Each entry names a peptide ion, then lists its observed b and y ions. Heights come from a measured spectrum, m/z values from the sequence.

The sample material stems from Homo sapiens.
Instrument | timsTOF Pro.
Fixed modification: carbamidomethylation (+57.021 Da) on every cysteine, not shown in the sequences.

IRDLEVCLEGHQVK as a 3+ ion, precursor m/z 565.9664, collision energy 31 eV
256.153 86 y4++
374.240 52 y3
385.219 58 b3
485.742 49 y8++
498.303 72 b4
511.299 61 y4
568.320 64 y5
627.346 97 b5
697.363 100 y6
713.853 53 y12++
726.414 59 b6
775.393 9 b13++
810.447 42 y7
886.445 63 b7
970.477 38 y8
999.529 10 b8
1185.593 35 b10

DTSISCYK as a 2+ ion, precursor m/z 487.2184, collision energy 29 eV
217.082 17 b2
310.176 25 y2
470.207 29 y3
504.230 29 b5
557.239 22 y4
670.323 11 y5
757.355 100 y6
827.324 27 b7

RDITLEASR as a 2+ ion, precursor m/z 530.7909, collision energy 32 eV
333.188 54 y3
462.231 7 y4
486.267 50 b4
575.315 71 y5
599.351 76 b5
676.362 44 y6
728.394 47 b6
789.446 100 y7
799.431 61 b7
886.463 43 b8
904.473 44 y8

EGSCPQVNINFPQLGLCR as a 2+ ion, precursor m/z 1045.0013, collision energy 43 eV
434.134 61 b4
448.234 61 y3
505.255 45 y4
531.187 96 b5
746.398 58 y6
843.451 100 y7
872.357 70 b8
985.441 24 b9
990.519 75 y8
1104.562 99 y9
1217.646 46 y10
1246.552 85 b11
1343.605 81 b12
1430.757 8 y12

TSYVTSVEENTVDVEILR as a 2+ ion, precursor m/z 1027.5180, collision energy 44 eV
288.203 35 y2
352.150 41 b3
401.287 31 y3
451.219 36 b4
530.330 100 y4
552.266 43 b5
629.398 36 y5
639.298 53 b6
738.367 63 b7
744.425 53 y6
843.493 77 y7
867.409 83 b8
944.541 36 y8
996.452 23 b9
1058.584 38 y9
1110.495 34 b10
1187.627 29 y10
1211.543 30 b11
1310.611 24 b12
1316.669 22 y11
1415.738 4 y12
1502.770 22 y13
1603.817 37 y14
1702.886 16 y15

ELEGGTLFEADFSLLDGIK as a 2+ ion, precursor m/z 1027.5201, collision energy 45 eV
432.245 65 y4
545.329 13 y5
587.267 100 b6
658.413 29 y6
700.351 31 b7
745.445 10 y7
847.420 41 b8
892.514 23 y8
1078.578 44 y10
1207.620 25 y11
1354.689 30 y12